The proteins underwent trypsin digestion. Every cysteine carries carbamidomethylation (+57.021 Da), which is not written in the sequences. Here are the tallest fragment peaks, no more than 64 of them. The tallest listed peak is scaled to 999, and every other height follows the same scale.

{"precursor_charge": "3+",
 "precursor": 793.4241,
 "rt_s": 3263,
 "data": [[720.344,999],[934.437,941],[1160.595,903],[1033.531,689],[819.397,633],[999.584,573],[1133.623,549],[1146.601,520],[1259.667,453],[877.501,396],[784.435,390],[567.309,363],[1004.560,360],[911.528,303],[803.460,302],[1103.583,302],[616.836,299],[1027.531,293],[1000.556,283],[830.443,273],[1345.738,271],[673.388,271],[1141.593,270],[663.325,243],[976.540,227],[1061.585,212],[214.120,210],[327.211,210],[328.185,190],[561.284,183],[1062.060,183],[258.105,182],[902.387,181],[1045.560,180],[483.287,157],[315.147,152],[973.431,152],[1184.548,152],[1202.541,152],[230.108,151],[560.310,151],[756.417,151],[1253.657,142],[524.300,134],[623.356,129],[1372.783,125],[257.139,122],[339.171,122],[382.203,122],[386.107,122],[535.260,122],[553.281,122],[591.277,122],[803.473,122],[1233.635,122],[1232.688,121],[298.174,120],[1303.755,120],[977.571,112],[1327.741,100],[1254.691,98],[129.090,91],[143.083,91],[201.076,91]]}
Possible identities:
1) AGQPIRPGVGAEVLVDVGQCLSR	fairly confident
Theoretical neutral mass: 2377.2536 Da; Mass error: -1.3 ppm; Explained intensity: 35%; Cleavages seen: 10 of 22; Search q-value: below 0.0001; Neutral mass: 2377.250 Da; Residues the ladder does not order: A1-Q3, P4-R6, P7-A11, D16-V17, C20-R23
Fragment assignments: internal-GVG 214.120, internal-LVD 328.185, y4 535.260, b12²⁺ 567.309, b13²⁺ 616.836, b6 623.356, y5 663.325, b14²⁺ 673.388, y6 720.344, y8 934.437, b11 1004.560, y20²⁺ 1061.585, b12 1133.623, y10 1146.601, b13 1232.688, b14-H2O 1327.741, b14 1345.738